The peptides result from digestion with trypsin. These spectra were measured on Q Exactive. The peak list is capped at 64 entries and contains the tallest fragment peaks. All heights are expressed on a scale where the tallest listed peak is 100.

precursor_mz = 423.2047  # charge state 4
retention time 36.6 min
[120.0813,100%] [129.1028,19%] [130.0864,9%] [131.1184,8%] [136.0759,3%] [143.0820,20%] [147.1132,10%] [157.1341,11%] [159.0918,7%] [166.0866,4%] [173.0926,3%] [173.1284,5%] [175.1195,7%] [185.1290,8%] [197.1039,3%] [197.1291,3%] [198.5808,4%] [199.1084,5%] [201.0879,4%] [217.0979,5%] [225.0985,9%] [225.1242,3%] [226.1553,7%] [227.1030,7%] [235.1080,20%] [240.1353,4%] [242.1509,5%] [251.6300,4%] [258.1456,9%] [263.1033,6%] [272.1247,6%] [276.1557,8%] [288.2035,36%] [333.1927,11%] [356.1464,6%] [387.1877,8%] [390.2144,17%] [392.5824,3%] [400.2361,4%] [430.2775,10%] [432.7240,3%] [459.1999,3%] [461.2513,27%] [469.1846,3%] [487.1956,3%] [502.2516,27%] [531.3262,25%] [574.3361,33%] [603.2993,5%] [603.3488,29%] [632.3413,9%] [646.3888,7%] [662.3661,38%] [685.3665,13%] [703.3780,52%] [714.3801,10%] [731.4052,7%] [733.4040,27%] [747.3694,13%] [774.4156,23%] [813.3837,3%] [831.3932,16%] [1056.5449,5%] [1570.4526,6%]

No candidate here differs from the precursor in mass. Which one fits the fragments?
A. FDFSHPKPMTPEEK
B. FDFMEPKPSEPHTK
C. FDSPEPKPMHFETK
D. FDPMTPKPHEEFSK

Option A, FDFSHPKPMTPEEK. Number of matched b and y ions: 8 for A, 2 for B, 2 for C and 2 for D.

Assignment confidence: 99%
Peak labels: y1 = 147.11 | y2 = 276.16 | y4 = 502.25 | y4++ = 251.63 | y5 = 603.30 | y7 = 831.39 | y9 = 1056.54 | b2 = 263.10 | y1-H2O = 129.10 | y1-NH3 = 130.09 | y2-H2O = 258.15 | y3-H2O = 387.19 | y7-H2O = 813.38 | a2 = 235.11 | internal PEE = 356.15 | internal DFSH = 487.20 | imm. F = 120.08
Probable second peptide in the scan: LAMTAAIR, charge 2, m/z 423.75; its peaks: y1 = 175.12 | b2 = 185.13 | y2 = 288.20 | y4 = 430.28 | y5 = 531.33 | y6 = 662.37 | y7 = 733.40